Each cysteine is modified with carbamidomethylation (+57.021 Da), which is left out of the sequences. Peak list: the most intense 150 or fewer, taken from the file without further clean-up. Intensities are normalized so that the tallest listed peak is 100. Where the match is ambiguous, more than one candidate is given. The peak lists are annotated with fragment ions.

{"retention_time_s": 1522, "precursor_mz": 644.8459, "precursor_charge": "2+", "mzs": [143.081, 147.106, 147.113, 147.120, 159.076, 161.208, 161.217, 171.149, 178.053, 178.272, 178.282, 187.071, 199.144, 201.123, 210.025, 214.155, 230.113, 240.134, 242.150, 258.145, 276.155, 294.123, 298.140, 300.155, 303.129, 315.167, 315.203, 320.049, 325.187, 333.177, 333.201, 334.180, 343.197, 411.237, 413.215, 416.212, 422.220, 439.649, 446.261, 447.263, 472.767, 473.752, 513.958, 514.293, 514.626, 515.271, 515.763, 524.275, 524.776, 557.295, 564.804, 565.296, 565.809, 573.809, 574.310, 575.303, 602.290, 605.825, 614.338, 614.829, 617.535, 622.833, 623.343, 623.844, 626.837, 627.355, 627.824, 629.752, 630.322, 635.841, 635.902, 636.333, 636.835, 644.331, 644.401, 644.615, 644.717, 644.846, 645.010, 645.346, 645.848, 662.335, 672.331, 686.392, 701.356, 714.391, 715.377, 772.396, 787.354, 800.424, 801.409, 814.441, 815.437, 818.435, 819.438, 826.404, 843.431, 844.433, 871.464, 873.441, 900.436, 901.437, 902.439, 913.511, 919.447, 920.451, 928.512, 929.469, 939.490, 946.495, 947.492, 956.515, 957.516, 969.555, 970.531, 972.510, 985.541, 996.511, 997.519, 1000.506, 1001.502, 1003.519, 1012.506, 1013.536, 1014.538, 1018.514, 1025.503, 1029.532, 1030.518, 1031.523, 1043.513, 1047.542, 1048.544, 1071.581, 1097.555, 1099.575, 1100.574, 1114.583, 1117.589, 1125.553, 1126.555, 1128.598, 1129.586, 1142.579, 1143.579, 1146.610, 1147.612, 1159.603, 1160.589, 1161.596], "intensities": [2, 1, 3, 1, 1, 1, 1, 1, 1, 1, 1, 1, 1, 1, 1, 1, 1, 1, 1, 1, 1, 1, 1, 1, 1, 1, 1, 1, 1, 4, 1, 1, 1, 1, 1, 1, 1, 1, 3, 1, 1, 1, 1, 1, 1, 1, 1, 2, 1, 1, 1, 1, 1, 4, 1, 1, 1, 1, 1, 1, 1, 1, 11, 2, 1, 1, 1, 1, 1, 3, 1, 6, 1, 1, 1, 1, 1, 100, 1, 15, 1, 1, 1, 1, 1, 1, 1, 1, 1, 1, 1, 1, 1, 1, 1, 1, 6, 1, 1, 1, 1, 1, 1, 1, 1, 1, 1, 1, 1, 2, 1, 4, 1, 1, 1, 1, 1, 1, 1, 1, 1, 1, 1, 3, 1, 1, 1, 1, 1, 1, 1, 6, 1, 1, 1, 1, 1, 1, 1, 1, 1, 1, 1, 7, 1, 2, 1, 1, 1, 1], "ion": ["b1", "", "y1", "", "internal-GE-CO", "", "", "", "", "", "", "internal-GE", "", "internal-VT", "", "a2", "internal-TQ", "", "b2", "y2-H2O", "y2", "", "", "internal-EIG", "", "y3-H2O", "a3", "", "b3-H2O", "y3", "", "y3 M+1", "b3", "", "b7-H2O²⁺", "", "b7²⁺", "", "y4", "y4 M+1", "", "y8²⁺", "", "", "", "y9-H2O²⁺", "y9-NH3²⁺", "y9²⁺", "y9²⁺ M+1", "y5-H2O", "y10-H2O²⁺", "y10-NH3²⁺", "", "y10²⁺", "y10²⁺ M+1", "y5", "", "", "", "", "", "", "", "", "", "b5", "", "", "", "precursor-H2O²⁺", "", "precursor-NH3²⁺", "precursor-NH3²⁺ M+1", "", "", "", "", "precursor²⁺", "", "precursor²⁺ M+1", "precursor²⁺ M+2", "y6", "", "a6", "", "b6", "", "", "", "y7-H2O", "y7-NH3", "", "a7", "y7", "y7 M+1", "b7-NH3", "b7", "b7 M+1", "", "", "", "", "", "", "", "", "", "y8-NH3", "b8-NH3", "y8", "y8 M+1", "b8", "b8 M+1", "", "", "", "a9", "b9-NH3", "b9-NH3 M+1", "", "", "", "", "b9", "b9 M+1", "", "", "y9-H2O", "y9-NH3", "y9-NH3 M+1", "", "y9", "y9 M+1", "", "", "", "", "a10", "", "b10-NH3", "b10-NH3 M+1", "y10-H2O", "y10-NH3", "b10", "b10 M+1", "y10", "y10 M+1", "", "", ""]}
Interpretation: (+43.01)-VVTQRSEIGEK
Reliability: 0.90
Next best: none
Modified residues: carbamylation on the N-terminus; Molecular formula: C53H93N17O20; Calculated mass: 1287.6783 Da; Precursor mass error: -0.8 ppm; Bond coverage: 10 of 10; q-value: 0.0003; Precursor neutral mass: 1287.677 Da; Order taken from the database: none

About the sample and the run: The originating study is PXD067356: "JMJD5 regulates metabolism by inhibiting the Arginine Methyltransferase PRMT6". The study's record names Homo sapiens and Mus musculus. Sample conditions: genotype: JMJD5 catalytically dead mutant. The proteins underwent trypsin digestion. Spectra were acquired by HCD fragmentation; the instrument was Orbitrap Fusion Lumos.